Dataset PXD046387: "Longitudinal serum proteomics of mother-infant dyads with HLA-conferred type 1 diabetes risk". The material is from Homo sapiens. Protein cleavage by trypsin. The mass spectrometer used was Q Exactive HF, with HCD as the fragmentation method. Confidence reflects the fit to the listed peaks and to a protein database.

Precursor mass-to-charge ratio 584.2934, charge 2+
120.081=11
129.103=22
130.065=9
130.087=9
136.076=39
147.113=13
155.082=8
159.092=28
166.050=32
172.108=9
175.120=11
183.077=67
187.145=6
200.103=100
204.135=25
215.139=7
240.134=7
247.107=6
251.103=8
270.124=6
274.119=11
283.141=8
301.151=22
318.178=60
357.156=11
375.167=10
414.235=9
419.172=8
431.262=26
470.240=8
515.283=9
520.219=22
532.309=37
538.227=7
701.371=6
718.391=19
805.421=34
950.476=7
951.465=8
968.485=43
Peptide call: AQYSWTINGK
Confidence: very high
Monoisotopic mass: 1166.5720 Da; Mass error: +0.2 ppm; Share of listed intensity explained: 82%; Bonds covered: 8 of 9; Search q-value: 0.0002; Residues whose order the peaks leave open: A1-Q2
Marked peaks: {"129.10": "y1-H2O", "130.09": "y1-NH3", "136.08": "immonium Y", "147.11": "y1", "159.09": "immonium W", "172.11": "a2", "183.08": "b2-NH3", "187.15": "TI-CO internal", "200.10": "b2", "204.14": "y2", "215.14": "TI internal", "251.10": "YS internal", "274.12": "SW internal", "301.15": "y3-NH3", "318.18": "y3", "357.16": "SWT-H2O internal", "375.17": "SWT internal", "414.24": "y4-NH3", "431.26": "y4", "515.28": "y5-NH3", "532.31": "y5", "538.23": "YSWT internal", "718.39": "y6", "805.42": "y7", "950.48": "y8-H2O", "951.47": "y8-NH3", "968.49": "y8"}